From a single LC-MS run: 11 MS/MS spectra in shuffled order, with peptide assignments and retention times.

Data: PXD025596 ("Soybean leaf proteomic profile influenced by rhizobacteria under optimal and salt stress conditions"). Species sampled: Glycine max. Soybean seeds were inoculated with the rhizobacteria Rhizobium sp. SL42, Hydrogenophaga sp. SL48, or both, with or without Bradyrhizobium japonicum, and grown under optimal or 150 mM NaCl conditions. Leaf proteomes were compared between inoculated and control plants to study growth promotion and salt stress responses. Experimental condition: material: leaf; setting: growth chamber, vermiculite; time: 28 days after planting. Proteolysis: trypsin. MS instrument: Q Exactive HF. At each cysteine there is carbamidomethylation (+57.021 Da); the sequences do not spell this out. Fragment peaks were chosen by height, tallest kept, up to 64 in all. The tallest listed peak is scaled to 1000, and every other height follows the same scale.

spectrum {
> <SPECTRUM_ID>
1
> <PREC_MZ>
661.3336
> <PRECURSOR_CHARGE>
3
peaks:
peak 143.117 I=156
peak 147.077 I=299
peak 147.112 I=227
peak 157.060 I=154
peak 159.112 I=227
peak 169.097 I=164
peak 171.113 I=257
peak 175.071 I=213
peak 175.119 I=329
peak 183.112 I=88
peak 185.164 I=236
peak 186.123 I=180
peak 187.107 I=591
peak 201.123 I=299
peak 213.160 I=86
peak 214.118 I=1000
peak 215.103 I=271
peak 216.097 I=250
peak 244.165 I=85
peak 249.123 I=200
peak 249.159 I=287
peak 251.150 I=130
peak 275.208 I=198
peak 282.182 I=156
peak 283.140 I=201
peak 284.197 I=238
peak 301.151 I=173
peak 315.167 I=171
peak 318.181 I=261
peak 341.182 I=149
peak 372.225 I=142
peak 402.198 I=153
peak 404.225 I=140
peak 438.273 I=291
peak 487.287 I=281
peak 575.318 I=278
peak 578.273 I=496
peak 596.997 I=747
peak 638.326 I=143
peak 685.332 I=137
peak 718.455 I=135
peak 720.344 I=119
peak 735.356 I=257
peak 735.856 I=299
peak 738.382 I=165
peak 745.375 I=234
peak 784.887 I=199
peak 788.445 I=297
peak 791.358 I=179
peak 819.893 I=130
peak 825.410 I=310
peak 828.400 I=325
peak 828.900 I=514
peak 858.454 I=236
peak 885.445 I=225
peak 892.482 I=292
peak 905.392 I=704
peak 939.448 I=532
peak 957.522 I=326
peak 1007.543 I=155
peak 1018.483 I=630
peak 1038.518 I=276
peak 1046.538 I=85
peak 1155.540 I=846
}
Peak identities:
* 175.119 = y1
* 186.123 = a3
* 214.118 = b3
* 315.167 = int VTN
* 402.198 = int SVTN
* 404.225 = y3
* 578.273 = y9++
* 735.356 = y12++
* 735.856 = y12++ M+1
* 784.887 = y13++
* 791.358 = y6
* 819.893 = y14-NH3++
* 828.400 = y14++
* 828.900 = y14++ M+1
* 905.392 = y7
* 1018.483 = y8
* 1155.540 = y9
Potential peptides:
  GGVLSVTNVHLNEEETQR (confident)
Retention time: 85.6 min

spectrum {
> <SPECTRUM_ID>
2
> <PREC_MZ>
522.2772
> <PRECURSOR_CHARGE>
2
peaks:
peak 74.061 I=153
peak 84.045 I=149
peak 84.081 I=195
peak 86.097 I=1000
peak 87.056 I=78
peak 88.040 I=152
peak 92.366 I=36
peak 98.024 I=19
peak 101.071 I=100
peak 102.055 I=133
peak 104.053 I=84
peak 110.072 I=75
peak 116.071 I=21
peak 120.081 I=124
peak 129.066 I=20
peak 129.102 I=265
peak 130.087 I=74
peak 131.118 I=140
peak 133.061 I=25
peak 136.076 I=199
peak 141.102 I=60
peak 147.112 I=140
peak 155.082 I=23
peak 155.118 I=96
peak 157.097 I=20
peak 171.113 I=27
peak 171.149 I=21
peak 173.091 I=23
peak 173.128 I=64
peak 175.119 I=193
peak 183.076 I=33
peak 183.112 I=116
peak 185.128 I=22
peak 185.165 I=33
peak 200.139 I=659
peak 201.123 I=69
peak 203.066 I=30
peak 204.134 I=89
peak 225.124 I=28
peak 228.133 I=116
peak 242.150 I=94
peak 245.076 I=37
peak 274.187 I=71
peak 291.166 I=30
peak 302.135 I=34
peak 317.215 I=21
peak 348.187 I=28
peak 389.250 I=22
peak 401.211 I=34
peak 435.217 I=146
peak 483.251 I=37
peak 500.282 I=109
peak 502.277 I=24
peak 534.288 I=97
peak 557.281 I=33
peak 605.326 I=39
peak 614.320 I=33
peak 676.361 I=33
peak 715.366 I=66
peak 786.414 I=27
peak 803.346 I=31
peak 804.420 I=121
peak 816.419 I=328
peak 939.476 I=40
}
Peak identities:
* 74.061 = immonium T
* 84.045 = immonium E-H2O
* 86.097 = immonium L/I
* 87.056 = a1
* 102.055 = immonium E
* 175.119 = y1
* 200.139 = a2
* 228.133 = b2
* 274.187 = y2
* 483.251 = y4-NH3
* 500.282 = y4
* 614.320 = y5
* 715.366 = y6
* 816.419 = y7
Potential peptides:
  NITTNPEVR (confident)
Retention time: 48.4 min

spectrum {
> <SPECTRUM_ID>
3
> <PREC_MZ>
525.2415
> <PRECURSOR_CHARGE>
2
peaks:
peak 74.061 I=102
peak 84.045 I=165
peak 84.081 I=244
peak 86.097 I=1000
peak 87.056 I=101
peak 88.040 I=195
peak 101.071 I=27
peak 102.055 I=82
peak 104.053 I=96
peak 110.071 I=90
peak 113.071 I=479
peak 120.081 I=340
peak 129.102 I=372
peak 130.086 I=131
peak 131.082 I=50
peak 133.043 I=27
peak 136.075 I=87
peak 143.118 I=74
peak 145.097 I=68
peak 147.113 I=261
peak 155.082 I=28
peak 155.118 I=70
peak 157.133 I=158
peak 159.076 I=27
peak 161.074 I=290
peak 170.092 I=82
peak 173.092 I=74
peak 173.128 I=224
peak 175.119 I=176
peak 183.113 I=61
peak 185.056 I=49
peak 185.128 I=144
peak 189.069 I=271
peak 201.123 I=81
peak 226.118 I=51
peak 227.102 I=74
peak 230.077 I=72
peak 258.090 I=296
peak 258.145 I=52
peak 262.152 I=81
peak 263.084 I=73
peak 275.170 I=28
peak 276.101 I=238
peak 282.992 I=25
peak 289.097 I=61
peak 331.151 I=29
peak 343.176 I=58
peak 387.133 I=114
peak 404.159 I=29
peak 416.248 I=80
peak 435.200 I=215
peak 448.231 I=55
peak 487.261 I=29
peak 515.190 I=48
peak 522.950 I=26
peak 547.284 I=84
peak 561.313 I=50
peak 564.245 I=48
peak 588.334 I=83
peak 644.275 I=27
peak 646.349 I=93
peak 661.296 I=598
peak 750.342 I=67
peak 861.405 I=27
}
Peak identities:
* 84.045 = immonium E-H2O
* 84.081 = immonium K-NH3
* 86.097 = immonium L/I
* 101.071 = immonium Q
* 102.055 = immonium E
* 104.053 = immonium M
* 129.102 = y1-H2O
* 130.086 = y1-NH3
* 133.043 = immonium C(cam)
* 147.113 = y1
* 161.074 = a2
* 173.128 = int SI-CO
* 183.113 = int SI-H2O
* 189.069 = b2
* 201.123 = int SI
* 227.102 = int PE
* 258.090 = b3-H2O
* 258.145 = y2-NH3
* 275.170 = y2
* 276.101 = b3
* 289.097 = int CQ
* 331.151 = y5++
* 387.133 = int PEC
* 435.200 = y3
* 515.190 = int PECQ
* 564.245 = y4
* 644.275 = y5-NH3
* 661.296 = y5
* 861.405 = y7
Potential peptides:
  GMSIPECQK (confident)
Retention time: 53.9 min

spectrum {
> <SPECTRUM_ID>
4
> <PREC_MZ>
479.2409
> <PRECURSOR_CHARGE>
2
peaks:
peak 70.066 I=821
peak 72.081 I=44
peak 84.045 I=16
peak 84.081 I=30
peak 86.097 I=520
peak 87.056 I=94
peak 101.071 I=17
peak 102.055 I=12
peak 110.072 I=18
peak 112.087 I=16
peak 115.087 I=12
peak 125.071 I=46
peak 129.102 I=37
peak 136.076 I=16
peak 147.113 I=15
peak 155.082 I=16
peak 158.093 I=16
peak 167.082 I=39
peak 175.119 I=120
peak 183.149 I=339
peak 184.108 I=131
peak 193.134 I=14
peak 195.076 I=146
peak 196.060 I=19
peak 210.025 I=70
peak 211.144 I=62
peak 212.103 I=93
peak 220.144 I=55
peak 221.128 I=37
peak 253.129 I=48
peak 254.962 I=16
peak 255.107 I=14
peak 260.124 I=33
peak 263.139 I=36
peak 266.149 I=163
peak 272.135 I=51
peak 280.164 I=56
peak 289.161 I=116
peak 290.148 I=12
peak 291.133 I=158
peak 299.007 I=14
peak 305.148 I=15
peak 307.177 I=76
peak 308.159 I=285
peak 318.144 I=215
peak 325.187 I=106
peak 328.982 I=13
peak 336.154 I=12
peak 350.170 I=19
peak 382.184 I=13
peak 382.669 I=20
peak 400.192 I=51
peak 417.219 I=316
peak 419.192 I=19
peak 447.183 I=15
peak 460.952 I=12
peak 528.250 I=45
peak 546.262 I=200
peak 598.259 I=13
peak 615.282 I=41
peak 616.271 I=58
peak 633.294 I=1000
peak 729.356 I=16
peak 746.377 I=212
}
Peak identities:
* 70.066 = immonium P
* 84.045 = immonium E-H2O
* 86.097 = immonium L/I
* 87.056 = a1
* 101.071 = immonium Q
* 102.055 = immonium E
* 112.087 = immonium R-NH3
* 158.093 = y1-NH3
* 175.119 = y1
* 183.149 = int PI-CO
* 184.108 = a2
* 195.076 = b2-NH3
* 211.144 = int PI
* 212.103 = b2
* 272.135 = y2-NH3
* 289.161 = y2
* 307.177 = b3-H2O
* 308.159 = b3-NH3
* 325.187 = b3
* 400.192 = y3-NH3
* 417.219 = y3
* 528.250 = y4-H2O
* 546.262 = y4
* 615.282 = y5-H2O
* 616.271 = y5-NH3
* 633.294 = y5
* 729.356 = y6-NH3
* 746.377 = y6
Potential peptides:
  NPISEQNR (confident)
Retention time: 35.3 min

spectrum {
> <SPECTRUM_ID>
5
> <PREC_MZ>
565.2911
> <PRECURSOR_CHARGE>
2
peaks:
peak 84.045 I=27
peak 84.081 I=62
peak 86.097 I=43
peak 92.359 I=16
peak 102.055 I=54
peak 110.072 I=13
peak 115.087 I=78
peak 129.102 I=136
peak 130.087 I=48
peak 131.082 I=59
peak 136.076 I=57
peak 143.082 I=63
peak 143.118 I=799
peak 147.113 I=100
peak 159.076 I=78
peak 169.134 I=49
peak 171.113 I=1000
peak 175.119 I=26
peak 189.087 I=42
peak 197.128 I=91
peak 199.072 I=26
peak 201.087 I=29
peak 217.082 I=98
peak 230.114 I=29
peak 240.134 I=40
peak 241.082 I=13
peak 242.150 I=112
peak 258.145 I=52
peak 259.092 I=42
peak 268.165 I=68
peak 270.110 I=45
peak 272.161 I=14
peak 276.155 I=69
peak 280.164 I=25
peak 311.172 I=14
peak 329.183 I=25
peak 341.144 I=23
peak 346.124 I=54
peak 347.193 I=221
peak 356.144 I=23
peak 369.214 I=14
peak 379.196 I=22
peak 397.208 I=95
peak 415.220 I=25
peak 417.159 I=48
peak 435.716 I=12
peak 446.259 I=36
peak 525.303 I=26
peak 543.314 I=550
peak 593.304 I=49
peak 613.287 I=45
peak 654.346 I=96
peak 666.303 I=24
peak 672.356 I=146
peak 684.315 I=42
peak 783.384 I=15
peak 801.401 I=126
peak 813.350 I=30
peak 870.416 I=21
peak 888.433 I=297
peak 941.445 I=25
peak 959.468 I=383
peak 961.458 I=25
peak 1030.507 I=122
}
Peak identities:
* 84.045 = immonium E-H2O
* 84.081 = immonium K-NH3
* 102.055 = immonium E
* 115.087 = int AA-CO
* 129.102 = y1-H2O
* 130.087 = y1-NH3
* 131.082 = int AS-CO
* 143.082 = int AA
* 143.118 = a2
* 147.113 = y1
* 159.076 = int AS
* 169.134 = int PV-CO
* 171.113 = b2
* 189.087 = int SE-CO
* 197.128 = int PV
* 199.072 = int SE-H2O
* 201.087 = int AE
* 217.082 = int SE
* 230.114 = int AAS
* 241.082 = int EE-H2O
* 242.150 = b3
* 258.145 = y2-H2O
* 259.092 = int EE
* 268.165 = int PVA
* 272.161 = y5++
* 276.155 = y2
* 311.172 = b4-H2O
* 329.183 = b4
* 346.124 = int SEE
* 347.193 = y3
* 356.144 = int EEP
* 397.208 = int EPVA
* 417.159 = int ASEE
* 435.716 = y8-H2O++
* 446.259 = y4
* 525.303 = y5-H2O
* 543.314 = y5
* 654.346 = y6-H2O
* 666.303 = b7-H2O
* 672.356 = y6
* 684.315 = b7
* 783.384 = b8
* 801.401 = y7
* 870.416 = y8-H2O
* 888.433 = y8
* 959.468 = y9
* 1030.507 = y10
Potential peptides:
  VAASEEPVAEK (confident)
Retention time: 40.6 min

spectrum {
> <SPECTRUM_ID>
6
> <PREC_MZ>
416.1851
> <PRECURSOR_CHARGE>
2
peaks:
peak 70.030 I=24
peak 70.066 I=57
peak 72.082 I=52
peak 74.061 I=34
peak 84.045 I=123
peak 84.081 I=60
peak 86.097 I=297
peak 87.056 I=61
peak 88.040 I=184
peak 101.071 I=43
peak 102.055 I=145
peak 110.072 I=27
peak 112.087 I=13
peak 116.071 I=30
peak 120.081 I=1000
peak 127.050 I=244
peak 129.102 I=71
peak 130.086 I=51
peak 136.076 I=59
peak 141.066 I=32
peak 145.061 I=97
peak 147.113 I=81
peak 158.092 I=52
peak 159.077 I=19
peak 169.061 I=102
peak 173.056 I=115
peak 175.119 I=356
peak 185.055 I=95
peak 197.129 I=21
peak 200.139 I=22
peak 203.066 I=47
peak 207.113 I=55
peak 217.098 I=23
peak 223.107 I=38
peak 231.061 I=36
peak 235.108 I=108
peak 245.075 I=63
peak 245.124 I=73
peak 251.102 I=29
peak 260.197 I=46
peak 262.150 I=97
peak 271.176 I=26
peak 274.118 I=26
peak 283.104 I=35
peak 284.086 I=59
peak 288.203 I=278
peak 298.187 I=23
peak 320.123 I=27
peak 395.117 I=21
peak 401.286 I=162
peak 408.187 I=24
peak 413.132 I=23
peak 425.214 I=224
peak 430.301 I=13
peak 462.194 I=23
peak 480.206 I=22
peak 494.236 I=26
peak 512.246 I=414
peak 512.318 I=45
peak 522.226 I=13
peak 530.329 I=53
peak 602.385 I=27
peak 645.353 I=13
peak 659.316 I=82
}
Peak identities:
* 88.040 = immonium D
* 112.087 = immonium R-NH3
* 120.081 = immonium F
* 136.076 = immonium Y
* 145.061 = a2
* 158.092 = y1-NH3
* 173.056 = b2
* 175.119 = y1
* 207.113 = int FS-CO
* 217.098 = int FS-H2O
* 223.107 = int SY-CO
* 235.108 = int FS
* 245.124 = y2-NH3
* 251.102 = int SY
* 262.150 = y2
* 320.123 = b3
* 408.187 = y3-NH3
* 425.214 = y3
* 494.236 = y4-H2O
* 512.246 = y4
* 659.316 = y5
Potential peptides:
  GDFSYSR (confident)
Retention time: 46.7 min

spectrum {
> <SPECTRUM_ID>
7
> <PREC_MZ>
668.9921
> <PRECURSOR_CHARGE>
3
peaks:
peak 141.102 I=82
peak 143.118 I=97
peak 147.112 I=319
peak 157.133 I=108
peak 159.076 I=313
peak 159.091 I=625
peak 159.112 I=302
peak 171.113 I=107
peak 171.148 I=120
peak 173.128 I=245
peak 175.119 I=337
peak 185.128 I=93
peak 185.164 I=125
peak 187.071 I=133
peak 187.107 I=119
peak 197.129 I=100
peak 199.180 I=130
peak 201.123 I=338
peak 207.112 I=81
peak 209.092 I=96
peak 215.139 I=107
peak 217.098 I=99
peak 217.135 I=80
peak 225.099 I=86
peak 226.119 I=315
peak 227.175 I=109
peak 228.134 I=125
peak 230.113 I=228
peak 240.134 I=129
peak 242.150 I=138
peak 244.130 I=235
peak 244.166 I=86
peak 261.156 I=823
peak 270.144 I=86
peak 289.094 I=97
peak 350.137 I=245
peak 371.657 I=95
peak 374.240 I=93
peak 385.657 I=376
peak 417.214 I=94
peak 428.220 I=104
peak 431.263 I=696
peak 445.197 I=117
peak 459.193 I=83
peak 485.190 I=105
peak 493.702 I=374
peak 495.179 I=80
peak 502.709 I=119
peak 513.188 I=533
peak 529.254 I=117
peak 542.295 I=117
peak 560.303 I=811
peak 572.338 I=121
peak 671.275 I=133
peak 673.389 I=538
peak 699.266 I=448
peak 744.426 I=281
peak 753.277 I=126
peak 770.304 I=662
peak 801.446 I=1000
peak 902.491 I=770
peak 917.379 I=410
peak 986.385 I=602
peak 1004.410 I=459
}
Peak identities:
* 143.118 = int GI-CO
* 147.112 = y1
* 157.133 = int AI-CO
* 159.076 = int TG
* 159.091 = immonium W
* 159.112 = int SV-CO
* 171.113 = int GI
* 173.128 = int VT-CO
* 185.128 = int AI
* 187.071 = int EG
* 187.107 = int SV
* 201.123 = int VT
* 225.099 = int SH
* 228.134 = int IN
* 230.113 = int TGA
* 242.150 = int GAI
* 244.130 = y2-NH3
* 261.156 = y2
* 289.094 = b2
* 350.137 = b5++
* 374.240 = y3
* 385.657 = b6++
* 431.263 = y4
* 459.193 = b7++
* 485.190 = a4
* 493.702 = b8-H2O++
* 495.179 = b4-H2O
* 502.709 = b8++
* 513.188 = b4
* 542.295 = y5-H2O
* 560.303 = y5
* 671.275 = a5
* 673.389 = y6
* 699.266 = b5
* 744.426 = y7
* 753.277 = b6-NH3
* 770.304 = b6
* 801.446 = y8
* 902.491 = y9
* 917.379 = b7
* 986.385 = b8-H2O
* 1004.410 = b8
Potential peptides:
  CQSHWAFSVTGAIEGINK (confident)
Retention time: 107.5 min

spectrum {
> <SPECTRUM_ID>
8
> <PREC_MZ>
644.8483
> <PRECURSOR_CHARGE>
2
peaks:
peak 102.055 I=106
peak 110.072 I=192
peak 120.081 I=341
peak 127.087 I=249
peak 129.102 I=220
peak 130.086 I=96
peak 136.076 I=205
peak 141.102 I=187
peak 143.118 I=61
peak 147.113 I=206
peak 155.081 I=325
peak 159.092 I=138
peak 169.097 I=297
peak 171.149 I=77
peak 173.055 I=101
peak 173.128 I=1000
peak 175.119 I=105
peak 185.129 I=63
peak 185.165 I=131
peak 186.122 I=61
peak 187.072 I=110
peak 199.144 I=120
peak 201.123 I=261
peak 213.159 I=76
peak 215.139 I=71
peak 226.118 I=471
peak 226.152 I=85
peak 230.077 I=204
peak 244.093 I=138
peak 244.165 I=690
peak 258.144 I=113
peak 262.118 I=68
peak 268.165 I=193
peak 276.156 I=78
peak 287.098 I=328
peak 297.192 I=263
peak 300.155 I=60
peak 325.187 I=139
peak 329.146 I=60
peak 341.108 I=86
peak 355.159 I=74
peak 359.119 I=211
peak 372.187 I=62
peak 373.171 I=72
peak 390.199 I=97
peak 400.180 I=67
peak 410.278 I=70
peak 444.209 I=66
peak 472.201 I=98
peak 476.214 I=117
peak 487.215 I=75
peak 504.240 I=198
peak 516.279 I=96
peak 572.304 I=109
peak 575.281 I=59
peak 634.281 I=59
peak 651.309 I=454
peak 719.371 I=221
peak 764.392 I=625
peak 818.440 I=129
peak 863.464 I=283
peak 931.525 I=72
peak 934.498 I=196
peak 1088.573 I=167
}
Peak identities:
* 102.055 = immonium E
* 120.081 = immonium F
* 129.102 = y1-H2O
* 130.086 = y1-NH3
* 147.113 = y1
* 173.128 = a2
* 201.123 = b2
* 226.118 = int GPA
* 258.144 = b3
* 268.165 = int LGP
* 276.156 = y2
* 325.187 = int GPAV
* 372.187 = y3-H2O
* 373.171 = y3-NH3
* 390.199 = y3
* 487.215 = y4-NH3
* 504.240 = y4
* 516.279 = y9++
* 634.281 = y5-NH3
* 651.309 = y5
* 764.392 = y6
* 863.464 = y7
* 934.498 = y8
* 1088.573 = y10
Potential peptides:
  SLGPAVIFNNEK (confident)
Retention time: 91.4 min

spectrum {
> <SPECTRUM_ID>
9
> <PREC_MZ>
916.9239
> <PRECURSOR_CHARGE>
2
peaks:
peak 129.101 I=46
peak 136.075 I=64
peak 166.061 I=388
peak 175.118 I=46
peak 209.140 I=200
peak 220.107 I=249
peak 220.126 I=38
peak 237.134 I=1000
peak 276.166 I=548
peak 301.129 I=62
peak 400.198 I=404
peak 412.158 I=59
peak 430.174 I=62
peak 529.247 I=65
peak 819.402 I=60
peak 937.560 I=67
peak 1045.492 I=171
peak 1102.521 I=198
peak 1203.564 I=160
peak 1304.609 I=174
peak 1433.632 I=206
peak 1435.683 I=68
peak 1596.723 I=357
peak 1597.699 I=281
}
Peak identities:
* 136.075 = immonium Y
* 175.118 = y1
* 209.140 = a2
* 237.134 = b2
* 276.166 = y2
* 301.129 = int HY
* 400.198 = b3
* 412.158 = int HYE-H2O
* 430.174 = int HYE
* 529.247 = b4
* 819.402 = y6
* 1045.492 = y8
* 1102.521 = y9
* 1203.564 = y10
* 1304.609 = y11
* 1433.632 = y12
* 1596.723 = y13
Potential peptides:
  VHYETTGPEIWEDTR (confident)
Retention time: 83.2 min

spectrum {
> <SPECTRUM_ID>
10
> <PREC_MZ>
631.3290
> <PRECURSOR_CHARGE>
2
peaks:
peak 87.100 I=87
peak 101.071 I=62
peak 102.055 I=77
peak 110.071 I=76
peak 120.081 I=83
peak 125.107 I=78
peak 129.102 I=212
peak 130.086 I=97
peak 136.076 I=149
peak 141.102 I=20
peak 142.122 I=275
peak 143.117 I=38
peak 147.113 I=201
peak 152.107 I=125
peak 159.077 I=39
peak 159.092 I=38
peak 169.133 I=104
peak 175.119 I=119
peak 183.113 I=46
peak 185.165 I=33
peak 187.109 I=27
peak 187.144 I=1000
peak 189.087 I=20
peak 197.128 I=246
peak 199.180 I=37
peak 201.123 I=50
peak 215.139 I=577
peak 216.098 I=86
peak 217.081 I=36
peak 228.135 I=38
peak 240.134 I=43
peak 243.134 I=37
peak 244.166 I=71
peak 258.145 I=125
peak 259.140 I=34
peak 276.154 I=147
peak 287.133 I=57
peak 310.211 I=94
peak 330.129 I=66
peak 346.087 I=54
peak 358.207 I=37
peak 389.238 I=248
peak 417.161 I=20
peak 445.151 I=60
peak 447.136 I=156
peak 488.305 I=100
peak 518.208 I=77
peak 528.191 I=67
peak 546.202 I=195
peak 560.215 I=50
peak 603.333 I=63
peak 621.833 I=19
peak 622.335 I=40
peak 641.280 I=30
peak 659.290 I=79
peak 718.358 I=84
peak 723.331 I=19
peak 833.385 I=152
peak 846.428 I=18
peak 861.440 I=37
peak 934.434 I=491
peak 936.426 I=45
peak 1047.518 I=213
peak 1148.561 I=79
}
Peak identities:
* 102.055 = immonium E
* 129.102 = y1-H2O
* 130.086 = y1-NH3
* 147.113 = y1
* 187.144 = a2
* 189.087 = int TD-CO
* 197.128 = b2-H2O
* 215.139 = b2
* 217.081 = int TD
* 243.134 = int IE
* 258.145 = y2-H2O
* 276.154 = y2
* 310.211 = b3-H2O
* 330.129 = int DDV
* 346.087 = int DDD
* 389.238 = y3
* 447.136 = int TDDD
* 488.305 = y4
* 603.333 = y5
* 718.358 = y6
* 833.385 = y7
* 934.434 = y8
* 1047.518 = y9
* 1148.561 = y10
Potential peptides:
  LTITDDDVIEK (confident)
Retention time: 79.1 min

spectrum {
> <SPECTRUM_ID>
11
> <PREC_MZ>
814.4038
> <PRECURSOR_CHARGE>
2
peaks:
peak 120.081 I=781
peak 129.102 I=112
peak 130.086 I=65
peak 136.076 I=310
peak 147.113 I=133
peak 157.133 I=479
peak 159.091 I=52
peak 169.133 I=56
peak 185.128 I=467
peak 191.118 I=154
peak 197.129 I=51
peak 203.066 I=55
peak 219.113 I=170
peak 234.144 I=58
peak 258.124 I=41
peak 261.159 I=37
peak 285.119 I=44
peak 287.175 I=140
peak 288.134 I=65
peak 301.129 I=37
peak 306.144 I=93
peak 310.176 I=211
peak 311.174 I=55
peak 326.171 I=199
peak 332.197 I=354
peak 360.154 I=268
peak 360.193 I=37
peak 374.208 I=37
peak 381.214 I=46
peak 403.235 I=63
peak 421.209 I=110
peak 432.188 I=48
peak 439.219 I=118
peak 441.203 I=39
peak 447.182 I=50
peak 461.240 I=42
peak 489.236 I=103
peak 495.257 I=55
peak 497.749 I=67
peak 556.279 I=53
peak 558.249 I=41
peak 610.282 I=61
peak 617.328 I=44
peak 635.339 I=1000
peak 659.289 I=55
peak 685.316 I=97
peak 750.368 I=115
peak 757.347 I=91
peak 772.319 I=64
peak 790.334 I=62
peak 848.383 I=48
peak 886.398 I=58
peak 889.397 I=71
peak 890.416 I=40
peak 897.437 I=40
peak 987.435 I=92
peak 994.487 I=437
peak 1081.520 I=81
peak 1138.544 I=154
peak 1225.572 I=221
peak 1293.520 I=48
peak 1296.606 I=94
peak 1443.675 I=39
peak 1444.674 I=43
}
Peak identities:
* 120.081 = immonium F
* 129.102 = y1-H2O
* 130.086 = y1-NH3
* 136.076 = immonium Y
* 147.113 = y1
* 157.133 = a2
* 169.133 = int PV-CO
* 185.128 = b2
* 191.118 = int FA-CO
* 197.129 = int PV
* 219.113 = int FA
* 261.159 = int IF
* 288.134 = int FAS-H2O
* 306.144 = int FAS
* 310.176 = y2
* 326.171 = int PVE
* 332.197 = b3
* 360.154 = int PFD
* 403.235 = b4
* 421.209 = y3-H2O
* 439.219 = y3
* 489.236 = y8-NH3++
* 497.749 = y8++
* 556.279 = int PFDPV
* 617.328 = y5-H2O
* 635.339 = y5
* 685.316 = int PFDPVE
* 750.368 = y6
* 897.437 = y7
* 994.487 = y8
* 1081.520 = y9
* 1138.544 = y10
* 1225.572 = y11
* 1296.606 = y12
* 1443.675 = y13
* 1444.674 = y13 M+1
Potential peptides:
  AIFASGSPFDPVEYK (confident)
Apparently also in the isolation window: AWYHTMVSDSDYTEFDNFSK (3+, m/z 815.01): y2 234.144, b2 258.124, y3 381.214, y4 495.257, b4 558.249, y5 610.282, b5 659.289, y6 757.347, b6 790.334, y7 886.398, b7 889.397, y8 987.435, b11 1293.520
Retention time: 105.1 min